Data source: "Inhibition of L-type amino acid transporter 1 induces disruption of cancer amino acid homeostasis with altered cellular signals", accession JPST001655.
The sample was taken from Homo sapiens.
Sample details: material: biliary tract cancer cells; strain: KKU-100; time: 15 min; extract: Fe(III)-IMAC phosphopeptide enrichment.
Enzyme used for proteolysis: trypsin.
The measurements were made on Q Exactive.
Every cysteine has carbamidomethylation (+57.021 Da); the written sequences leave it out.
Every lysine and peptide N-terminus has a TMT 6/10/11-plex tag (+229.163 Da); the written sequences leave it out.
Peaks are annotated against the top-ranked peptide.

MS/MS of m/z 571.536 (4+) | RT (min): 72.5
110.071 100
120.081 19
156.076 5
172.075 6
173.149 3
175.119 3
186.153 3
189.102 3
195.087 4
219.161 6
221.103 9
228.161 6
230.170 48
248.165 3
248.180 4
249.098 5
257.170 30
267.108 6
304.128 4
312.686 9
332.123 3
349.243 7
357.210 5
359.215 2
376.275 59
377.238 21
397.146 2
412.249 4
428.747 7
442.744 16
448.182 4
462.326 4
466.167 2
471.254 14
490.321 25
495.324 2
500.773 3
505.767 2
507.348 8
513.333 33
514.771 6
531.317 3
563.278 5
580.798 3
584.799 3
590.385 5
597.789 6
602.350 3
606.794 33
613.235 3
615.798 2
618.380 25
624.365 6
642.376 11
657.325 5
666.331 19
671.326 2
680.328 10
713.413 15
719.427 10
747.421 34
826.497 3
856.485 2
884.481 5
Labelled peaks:
376.275  y1
513.333  y2
257.170  y2++
642.376  y3
713.413  y4
357.210  y4++
826.497  y5
377.238  b1
490.321  b2
618.380  b3
747.421  b4
884.481  b5
442.744  b5++
471.254  b6++
495.324  y2-H2O
624.365  y3-H2O
312.686  y3-H2O++
505.767  b7-H3PO4++
563.278  b8-H3PO4++
606.794  b9-H3PO4++
680.328  b10-H3PO4++
349.243  a1
462.326  a2
590.385  a3
719.427  a4
856.485  a5
195.087  int. HG
249.098  int. EH-H2O
267.108  int. EH
110.071  imm(H)
120.081  imm(F)
230.170  cleaved tag
Interpretation: FLQEHGS[+79.9663]DSFLAEHK - 70%; or FLQEHGSDS[+79.9663]FLAEHK - 30%
Positional isomers that this scan does not fully resolve.
Observed mass: 2282.115 Da